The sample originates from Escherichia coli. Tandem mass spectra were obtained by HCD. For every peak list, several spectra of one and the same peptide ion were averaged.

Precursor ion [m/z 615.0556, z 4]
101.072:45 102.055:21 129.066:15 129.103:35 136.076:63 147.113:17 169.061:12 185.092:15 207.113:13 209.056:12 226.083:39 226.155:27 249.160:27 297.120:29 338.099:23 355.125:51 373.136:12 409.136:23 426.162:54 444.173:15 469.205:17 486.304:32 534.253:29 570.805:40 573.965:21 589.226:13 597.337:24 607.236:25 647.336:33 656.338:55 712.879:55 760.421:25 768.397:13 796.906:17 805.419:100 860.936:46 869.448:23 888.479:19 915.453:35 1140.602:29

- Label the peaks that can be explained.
  y1 +K (147.11), y4 +PNK (486.30), y8 (915.45), y10 +PK (1140.60), y10^2+ (570.81), y12^2+ +GN (656.34), y13^2+ +L (712.88), y15^2+ +GQ (805.42), y16^2+ +Q (869.45), b3 +ENE (373.14), b4 +A (444.17), b5 +Y (607.24), y1-H2O (129.10), y5-NH3 (597.34), y12-H2O^2+ (647.34), y14-NH3^2+ (768.40), y15-NH3^2+ (796.91), y16-NH3^2+ (860.94), b2-H2O (226.08), b3-H2O (355.13), b4-H2O (426.16), b5-H2O (589.23), a1 (102.06), PK internal (226.16), immonium Q (101.07), immonium Y (136.08)

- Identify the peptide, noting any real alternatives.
  - ENEAYLQGQLGNPKGEDQPNKK - confident